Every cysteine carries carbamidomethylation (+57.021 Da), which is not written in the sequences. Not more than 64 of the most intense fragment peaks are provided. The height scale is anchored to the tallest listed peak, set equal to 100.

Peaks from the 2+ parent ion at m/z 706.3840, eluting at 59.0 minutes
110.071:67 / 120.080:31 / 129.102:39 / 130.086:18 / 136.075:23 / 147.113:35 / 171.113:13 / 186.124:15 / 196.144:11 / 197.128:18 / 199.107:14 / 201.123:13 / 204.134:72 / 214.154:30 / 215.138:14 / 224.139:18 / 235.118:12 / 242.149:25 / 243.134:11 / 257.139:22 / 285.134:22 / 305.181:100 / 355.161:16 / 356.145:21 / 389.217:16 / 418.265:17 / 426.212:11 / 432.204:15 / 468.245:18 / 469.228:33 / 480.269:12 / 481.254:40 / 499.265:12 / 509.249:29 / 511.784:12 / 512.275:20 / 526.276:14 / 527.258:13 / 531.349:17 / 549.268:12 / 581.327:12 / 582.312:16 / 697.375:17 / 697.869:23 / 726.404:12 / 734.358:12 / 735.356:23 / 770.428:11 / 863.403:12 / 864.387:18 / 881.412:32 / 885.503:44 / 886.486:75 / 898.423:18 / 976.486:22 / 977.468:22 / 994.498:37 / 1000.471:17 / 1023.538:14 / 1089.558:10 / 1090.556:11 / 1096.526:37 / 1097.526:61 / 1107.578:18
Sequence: QIFHPEQ[Deamidated]LITGK (tentative, 50%); QLFHPEQ[Deamidated]LITGK (tentative, 50%)
I/L variants: identical fragment masses.
Fragment matches under the best match: 147.11 [y1], 204.13 [y2], 305.18 [y3], 418.27 [y4], 531.35 [y5], 886.49 [y8], 1023.54 [y9], 512.28 [y9++], 242.15 [b2], 389.22 [b3], 526.28 [b4], 881.41 [b7], 994.50 [b8], 1107.58 [b9], 129.10 [y1-H2O], 130.09 [y1-NH3], 186.12 [y2-H2O], 224.14 [b2-H2O], 509.25 [b4-NH3], 734.36 [b6-H2O], 863.40 [b7-H2O], 864.39 [b7-NH3], 432.20 [b7-H2O++], 976.49 [b8-H2O], 977.47 [b8-NH3], 1090.56 [b9-NH3], 214.15 [a2], 697.38 [parent-H2O++], 697.87 [parent-NH3++], 197.13 [int. IT-H2O], 215.14 [int. IT], 235.12 [int. HP], 243.13 [int. Q[Deamidated]L], 257.14 [int. FH-CO], 285.13 [int. FH], 356.15 [int. PEQ[Deamidated]], 469.23 [int. PEQ[Deamidated]L], 582.31 [int. PEQ[Deamidated]LI], 110.07 [imm. H], 120.08 [imm. F]

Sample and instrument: The analysed material came from Homo sapiens. Recorded for this sample: clinical group: histologically normal; time: adult; material: spinal cord; extract: basic reversed-phase peptide fractionation; method: basic reversed-phase fractionation, LTQ Orbitrap Elite; fraction: 21. The proteins underwent trypsin digestion. The fragments were produced by HCD.